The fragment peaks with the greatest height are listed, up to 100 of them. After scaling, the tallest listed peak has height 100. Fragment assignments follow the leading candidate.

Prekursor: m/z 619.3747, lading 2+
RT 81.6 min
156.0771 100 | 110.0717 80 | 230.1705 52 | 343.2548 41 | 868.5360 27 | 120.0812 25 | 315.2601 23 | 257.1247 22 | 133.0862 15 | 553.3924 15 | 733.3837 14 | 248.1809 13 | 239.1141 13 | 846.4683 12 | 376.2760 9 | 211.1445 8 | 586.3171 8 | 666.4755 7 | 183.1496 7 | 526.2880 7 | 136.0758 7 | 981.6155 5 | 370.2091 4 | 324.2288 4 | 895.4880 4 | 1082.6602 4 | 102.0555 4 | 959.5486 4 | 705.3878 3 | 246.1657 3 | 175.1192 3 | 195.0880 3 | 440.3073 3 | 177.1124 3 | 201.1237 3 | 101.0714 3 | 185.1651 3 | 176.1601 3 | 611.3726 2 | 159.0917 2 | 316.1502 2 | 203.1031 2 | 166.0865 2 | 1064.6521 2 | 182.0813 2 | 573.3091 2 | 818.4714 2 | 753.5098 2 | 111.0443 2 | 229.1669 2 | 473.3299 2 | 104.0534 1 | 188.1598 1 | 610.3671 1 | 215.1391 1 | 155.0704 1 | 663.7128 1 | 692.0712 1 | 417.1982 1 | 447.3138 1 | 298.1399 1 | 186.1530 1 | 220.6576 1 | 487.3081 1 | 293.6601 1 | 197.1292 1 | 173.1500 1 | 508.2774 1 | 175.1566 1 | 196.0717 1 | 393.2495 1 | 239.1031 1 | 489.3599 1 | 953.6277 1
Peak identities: [(156.0771, "y1 +H"), (257.1247, "y2 +T"), (370.2091, "y3 +L"), (895.4880, "y8"), (343.2548, "b1 +(tmt)-I"), (440.3073, "b2 +P"), (553.3924, "b3 +L"), (666.4755, "b4 +L"), (753.5098, "b5 +S"), (868.5360, "b6 +D"), (981.6155, "b7 +L"), (1082.6602, "b8 +T"), (239.1141, "y2-H2O"), (1064.6521, "b8-H2O"), (315.2601, "a1"), (953.6277, "a7"), (610.3671, "precursor-H2O++"), (183.1496, "int(PL-CO)"), (197.1292, "int(LT-H2O)"), (201.1237, "int(LS)"), (211.1445, "int(PL)"), (215.1391, "int(LT)"), (298.1399, "int(LSD-H2O)"), (316.1502, "int(LSD)"), (324.2288, "int(PLL)"), (417.1982, "int(SDLT)"), (526.2880, "int(PLLSD)"), (110.0717, "immonium H"), (230.1705, "whole tag")]
Interpretation: (tmt)-IPLLSDLTH
Posterior probability: 99%
PTMs: a TMT 6/10/11-plex tag on the N-terminus
Formula: C54[13C]4H97N12[15N]O16
Calculated monoisotopic mass: 1236.7281 Da
Precursor mass error: +5.5 ppm
Explained intensity: 71%
Cleavages seen: 8 of 8
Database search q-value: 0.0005
Specificity: one end was not made by the enzyme

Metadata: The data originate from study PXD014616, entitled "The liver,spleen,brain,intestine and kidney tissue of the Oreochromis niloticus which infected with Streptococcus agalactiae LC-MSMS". The sample was obtained from Oreochromis niloticus niloticus. Sample conditions: fraction: 5. The peptides result from digestion with trypsin. These are HCD spectra acquired on Q Exactive.